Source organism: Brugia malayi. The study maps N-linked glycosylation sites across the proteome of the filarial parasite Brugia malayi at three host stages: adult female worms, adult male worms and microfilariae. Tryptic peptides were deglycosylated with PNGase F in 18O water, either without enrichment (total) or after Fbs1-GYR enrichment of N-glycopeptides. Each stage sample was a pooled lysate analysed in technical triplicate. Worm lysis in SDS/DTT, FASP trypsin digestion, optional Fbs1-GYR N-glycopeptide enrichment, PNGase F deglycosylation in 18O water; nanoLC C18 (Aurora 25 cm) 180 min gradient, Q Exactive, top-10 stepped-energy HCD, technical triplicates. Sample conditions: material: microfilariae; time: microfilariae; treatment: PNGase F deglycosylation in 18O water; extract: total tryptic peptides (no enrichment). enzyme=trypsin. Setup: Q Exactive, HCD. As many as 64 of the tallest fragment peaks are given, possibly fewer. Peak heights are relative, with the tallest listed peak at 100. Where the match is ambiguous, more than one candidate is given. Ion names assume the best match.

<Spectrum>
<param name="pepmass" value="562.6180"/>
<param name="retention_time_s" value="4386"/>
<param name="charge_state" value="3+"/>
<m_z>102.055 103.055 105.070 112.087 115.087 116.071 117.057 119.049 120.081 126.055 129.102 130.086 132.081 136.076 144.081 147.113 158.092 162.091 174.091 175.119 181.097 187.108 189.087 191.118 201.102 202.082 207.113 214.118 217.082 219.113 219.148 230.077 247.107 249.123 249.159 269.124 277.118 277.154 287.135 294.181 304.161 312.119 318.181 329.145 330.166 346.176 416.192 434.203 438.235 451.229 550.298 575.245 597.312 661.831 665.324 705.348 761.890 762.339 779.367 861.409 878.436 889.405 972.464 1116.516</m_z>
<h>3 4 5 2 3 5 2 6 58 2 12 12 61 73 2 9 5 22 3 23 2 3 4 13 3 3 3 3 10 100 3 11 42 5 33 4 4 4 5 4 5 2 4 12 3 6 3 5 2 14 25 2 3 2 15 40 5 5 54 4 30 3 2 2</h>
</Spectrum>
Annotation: 136.076 (imm Y); 120.081 (imm F); 705.348 (y12 2+); 249.159 (a2); 129.102 (y1-H2O); 130.086 (y1-NH3); 147.113 (y1); 346.176 (b3-H2O); 761.890 (y13 2+); 277.154 (b2); 294.181 (y2); 330.166 (int(ISE)); 102.055 (imm E); 597.312 (y10 2+); 112.087 (imm R-NH3); 438.235 (y4); 661.831 (y11 2+)
First choice: YISEILRDEEGSFK - 99%
Modifications: none; Elemental formula: C75H116N18O26; Monoisotopic mass: 1684.8308 Da; Mass error: +0.8 ppm; Cleavages seen: 7 of 13; Observed mass: 1684.832 Da